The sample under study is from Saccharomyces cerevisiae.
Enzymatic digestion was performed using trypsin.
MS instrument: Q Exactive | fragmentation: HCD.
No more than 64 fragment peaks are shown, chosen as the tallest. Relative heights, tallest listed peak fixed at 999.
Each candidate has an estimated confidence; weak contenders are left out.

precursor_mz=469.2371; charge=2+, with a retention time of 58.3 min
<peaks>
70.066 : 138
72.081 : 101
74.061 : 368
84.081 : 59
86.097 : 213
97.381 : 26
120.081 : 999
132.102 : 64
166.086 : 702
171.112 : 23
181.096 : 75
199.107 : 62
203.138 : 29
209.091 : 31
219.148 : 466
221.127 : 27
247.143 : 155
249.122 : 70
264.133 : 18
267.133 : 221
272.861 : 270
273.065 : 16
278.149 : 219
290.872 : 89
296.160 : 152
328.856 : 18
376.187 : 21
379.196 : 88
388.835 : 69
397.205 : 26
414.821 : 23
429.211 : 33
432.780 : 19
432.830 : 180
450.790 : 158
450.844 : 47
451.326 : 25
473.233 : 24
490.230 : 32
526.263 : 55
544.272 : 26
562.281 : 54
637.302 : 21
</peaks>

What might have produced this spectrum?
FVEPPTTF (confidence 0.95)

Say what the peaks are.
  70.066 immonium P
  72.081 immonium V
  74.061 immonium T
  120.081 immonium F
  166.086 y1
  171.112 int. PT-CO
  181.096 int. PT-H2O
  199.107 int. PT
  219.148 a2
  247.143 b2
  249.122 y2-H2O
  267.133 y2
  278.149 int. PPT-H2O
  296.160 int. PPT
  376.187 b3
  397.205 int. PPTT
  473.233 b4
  544.272 y5-H2O
  562.281 y5

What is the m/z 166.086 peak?
Assignment for m/z 166.086: y1, i.e. the last residue (F), charge 1+.

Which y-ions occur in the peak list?
y1, y2 and y5.

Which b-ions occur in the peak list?
b2, b3 and b4.